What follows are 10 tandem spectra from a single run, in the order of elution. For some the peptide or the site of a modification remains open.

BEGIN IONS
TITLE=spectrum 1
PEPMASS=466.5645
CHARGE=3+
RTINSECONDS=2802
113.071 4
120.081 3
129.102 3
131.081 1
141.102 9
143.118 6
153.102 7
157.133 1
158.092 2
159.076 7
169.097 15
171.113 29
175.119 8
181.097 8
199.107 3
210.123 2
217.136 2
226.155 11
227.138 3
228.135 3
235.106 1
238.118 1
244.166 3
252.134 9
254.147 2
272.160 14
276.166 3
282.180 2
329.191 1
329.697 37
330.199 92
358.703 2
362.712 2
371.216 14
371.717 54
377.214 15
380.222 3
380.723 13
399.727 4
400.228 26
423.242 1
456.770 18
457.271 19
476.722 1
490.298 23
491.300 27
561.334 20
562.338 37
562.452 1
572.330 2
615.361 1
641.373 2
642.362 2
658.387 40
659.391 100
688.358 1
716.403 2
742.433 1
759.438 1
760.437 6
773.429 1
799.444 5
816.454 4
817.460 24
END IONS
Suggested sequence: not identified
Part of the spectrum fits: LGTPAITTR [z=2] - b2 at 171.113; y1 at 175.119; b3 at 272.160; y2 at 276.166; y3 at 377.214; y4 at 490.298; y5 at 561.334; y6 at 658.387; y7 at 759.438; y8 at 816.454

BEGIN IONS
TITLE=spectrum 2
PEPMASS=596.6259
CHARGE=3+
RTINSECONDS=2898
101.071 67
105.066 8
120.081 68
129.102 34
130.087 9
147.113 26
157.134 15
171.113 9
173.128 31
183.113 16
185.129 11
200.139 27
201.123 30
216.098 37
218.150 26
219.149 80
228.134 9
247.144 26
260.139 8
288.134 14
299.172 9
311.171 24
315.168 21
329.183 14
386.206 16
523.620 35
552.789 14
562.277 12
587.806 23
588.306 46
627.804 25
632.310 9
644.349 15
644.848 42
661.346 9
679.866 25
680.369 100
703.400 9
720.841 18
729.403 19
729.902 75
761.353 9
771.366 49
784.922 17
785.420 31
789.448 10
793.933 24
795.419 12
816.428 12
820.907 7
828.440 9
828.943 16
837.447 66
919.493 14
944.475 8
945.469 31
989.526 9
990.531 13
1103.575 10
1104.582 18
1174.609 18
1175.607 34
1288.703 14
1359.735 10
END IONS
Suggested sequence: FVTWMEAQGHNPSKR
Posterior probability: 90%
Peak labels: imm. Q at 101.071; imm. F at 120.081; a2 at 219.149; b2 at 247.144; y10^2 at 562.277; y11^2 at 627.804; y12^2 at 720.841; y13^2 at 771.366; y7 at 795.419; y14^2 at 820.907
Probable second peptide in the scan: ISQVAIANAEKESQVAK [z=3] - y1 at 147.113; b2 at 201.123; y2 at 218.150; b3 at 329.183; y6 at 661.346; y7 at 789.448; y9 at 989.526; y11 at 1174.609

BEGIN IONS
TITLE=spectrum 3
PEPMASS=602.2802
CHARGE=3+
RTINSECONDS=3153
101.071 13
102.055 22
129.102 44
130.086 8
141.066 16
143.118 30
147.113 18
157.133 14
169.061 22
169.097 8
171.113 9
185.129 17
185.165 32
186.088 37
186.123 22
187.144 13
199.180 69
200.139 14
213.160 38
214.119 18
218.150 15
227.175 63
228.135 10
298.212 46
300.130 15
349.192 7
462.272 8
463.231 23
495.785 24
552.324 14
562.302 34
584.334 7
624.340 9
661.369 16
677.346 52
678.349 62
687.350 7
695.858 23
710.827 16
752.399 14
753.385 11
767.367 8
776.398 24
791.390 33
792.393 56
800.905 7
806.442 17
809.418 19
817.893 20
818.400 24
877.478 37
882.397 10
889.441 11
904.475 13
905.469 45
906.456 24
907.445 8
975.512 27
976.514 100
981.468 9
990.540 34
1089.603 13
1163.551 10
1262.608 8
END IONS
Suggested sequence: VNTEMMNTM(+15.99)IYDKAK
Posterior probability: 40%
Close rivals: VNTEMM(+15.99)NTMIYDKAK [30%]; VNTEM(+15.99)MNTMIYDKAK [20%]
Too few site-determining ions to place the modification firmly.
Peak labels, assuming the first: imm. E at 102.055; y1-H2O at 129.102; y1-NH3 at 130.086; y1 at 147.113; a2 at 186.123; y2-H2O at 200.139; b2 at 214.119; y2 at 218.150; y5 at 624.340

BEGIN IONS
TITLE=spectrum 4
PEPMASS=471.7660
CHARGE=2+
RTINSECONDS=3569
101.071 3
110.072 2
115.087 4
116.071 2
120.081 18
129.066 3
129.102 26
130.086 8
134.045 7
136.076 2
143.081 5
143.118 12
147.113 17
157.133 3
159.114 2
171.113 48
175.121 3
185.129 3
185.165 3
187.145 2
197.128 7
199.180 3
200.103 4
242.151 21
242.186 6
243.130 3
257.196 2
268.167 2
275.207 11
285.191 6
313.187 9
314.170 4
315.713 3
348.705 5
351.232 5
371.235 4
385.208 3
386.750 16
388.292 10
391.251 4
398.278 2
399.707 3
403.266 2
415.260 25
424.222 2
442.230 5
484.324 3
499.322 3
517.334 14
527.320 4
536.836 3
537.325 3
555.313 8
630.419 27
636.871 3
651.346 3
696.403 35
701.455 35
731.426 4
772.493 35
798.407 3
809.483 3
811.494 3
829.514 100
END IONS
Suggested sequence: unknown

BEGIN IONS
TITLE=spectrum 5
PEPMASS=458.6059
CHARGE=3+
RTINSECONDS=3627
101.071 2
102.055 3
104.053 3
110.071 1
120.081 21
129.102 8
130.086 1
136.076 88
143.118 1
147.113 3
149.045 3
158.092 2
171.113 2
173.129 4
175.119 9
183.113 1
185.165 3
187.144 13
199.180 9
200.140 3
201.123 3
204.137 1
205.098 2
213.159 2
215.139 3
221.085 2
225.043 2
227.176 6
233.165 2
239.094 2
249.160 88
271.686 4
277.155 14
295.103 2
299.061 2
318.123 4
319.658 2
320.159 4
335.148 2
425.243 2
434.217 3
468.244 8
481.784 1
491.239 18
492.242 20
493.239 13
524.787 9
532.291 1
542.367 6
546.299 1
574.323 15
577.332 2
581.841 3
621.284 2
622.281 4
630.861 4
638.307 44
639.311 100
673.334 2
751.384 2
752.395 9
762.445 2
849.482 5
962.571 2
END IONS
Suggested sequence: ILVIGANGFTGRR
Posterior probability: 70%
Peak labels: imm. F at 120.081; y1-NH3 at 158.092; y1 at 175.119; a2 at 199.180; b2 at 227.176; y9^2 at 468.244; y10^2 at 524.787; y11^2 at 574.323; y12^2 at 630.861

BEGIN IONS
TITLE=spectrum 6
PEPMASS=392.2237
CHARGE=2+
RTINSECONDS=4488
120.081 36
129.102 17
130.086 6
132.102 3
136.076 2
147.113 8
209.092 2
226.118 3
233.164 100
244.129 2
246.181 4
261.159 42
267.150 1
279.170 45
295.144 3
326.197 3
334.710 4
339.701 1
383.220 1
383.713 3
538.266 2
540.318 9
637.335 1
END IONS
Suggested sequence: not identified

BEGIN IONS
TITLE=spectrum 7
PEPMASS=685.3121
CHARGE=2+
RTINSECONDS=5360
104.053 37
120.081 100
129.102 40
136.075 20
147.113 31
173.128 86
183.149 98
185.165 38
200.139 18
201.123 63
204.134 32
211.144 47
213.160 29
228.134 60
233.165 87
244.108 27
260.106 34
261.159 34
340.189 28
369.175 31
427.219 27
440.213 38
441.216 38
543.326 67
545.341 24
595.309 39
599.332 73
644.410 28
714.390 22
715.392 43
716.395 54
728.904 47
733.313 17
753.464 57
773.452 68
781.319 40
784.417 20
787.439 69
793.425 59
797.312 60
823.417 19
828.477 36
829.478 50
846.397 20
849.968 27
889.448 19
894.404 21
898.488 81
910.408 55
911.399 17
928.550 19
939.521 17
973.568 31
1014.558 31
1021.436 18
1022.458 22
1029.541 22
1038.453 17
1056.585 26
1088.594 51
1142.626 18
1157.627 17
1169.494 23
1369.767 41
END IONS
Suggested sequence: SLMQLAEDM(+15.99)GMK
Posterior probability: 50%
Close rivals: SLMQLAEDMGM(+15.99)K [40%]
Too few site-determining ions to place the modification firmly.
Peak labels, assuming the first: imm. M at 104.053; y1-H2O at 129.102; y1 at 147.113; a2 at 173.128; b2 at 201.123; y7-CH4SO at 733.313; y7 at 797.312; y8-CH4SO at 846.397; y8 at 910.408; y9-NH3 at 1021.436; y9 at 1038.453; y10 at 1169.494
Probable second peptide in the scan: IFPIESPAIDSIEVNKVGK [z=3] - y2 at 204.134; b2 at 261.159; y5 at 545.341; y6 at 644.410; y7 at 773.452; b7 at 784.417; y9 at 973.568; y10 at 1088.594; y13 at 1369.767

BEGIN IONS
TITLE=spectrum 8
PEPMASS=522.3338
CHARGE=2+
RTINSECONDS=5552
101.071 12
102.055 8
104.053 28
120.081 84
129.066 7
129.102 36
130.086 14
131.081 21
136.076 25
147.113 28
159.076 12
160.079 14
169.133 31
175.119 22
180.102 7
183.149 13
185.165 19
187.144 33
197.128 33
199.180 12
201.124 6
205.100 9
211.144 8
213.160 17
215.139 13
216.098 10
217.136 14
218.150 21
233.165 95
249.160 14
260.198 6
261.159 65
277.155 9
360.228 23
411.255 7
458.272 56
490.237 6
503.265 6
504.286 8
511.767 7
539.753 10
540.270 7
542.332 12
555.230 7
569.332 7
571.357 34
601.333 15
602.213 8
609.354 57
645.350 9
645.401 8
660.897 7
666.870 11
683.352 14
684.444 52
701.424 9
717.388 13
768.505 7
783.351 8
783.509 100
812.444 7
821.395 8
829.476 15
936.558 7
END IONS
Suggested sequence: FIVLLPVSR
Posterior probability: 85%
Peak labels: imm. F at 120.081; internal PV-CO at 169.133; y1 at 175.119; internal LP-CO at 183.149; internal IV-CO at 185.165; internal PV at 197.128; internal LP at 211.144; internal IV at 213.160; a2 at 233.165; b2 at 261.159; b3 at 360.228; y4 at 458.272; y5 at 571.357; y6 at 684.444; y7 at 783.509

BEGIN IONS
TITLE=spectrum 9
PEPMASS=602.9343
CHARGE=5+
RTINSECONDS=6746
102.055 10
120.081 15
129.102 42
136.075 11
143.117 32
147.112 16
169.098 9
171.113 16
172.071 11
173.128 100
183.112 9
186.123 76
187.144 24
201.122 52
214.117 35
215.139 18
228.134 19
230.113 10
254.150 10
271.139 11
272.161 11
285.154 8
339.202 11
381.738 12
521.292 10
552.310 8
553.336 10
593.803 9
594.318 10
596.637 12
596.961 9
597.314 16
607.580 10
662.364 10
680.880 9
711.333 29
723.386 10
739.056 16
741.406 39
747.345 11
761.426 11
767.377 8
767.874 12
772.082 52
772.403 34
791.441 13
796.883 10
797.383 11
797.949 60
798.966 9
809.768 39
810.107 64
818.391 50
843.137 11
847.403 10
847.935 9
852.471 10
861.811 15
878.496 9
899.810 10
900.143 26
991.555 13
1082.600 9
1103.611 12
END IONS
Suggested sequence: SLLNGVLVQDRDLNIEKPEDLKTATTK
Posterior probability: 90%
Peak labels: imm. E at 102.055; y1-H2O at 129.102; y1 at 147.112; a2 at 173.128; b2-H2O at 183.112; b2 at 201.122; internal NGV at 271.139; internal LNG at 285.154; y7^2 at 381.738; y5 at 521.292; y10^2 at 552.310; y12^2 at 680.880; y19^3 at 739.056; y20^3 at 772.082; y21^3 at 809.768; y21^3+i at 810.107; y23^3 at 861.811; y24^3 at 899.810; y24^3+i at 900.143; y10 at 1103.611

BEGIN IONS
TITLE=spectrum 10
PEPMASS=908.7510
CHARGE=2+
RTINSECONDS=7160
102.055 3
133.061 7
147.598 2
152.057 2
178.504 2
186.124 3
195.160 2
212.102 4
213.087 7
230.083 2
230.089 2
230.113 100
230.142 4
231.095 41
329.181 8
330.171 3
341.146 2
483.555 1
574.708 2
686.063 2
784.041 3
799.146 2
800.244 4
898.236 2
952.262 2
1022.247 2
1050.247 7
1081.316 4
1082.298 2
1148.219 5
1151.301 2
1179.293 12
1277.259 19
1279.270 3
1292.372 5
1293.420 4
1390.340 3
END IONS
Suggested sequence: unidentified

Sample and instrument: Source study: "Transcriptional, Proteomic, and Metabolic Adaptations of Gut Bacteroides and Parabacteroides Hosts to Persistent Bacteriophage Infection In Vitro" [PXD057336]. The protein sample was treated with trypsin for digestion. How were the spectra acquired? On Orbitrap Exploris 480, using HCD.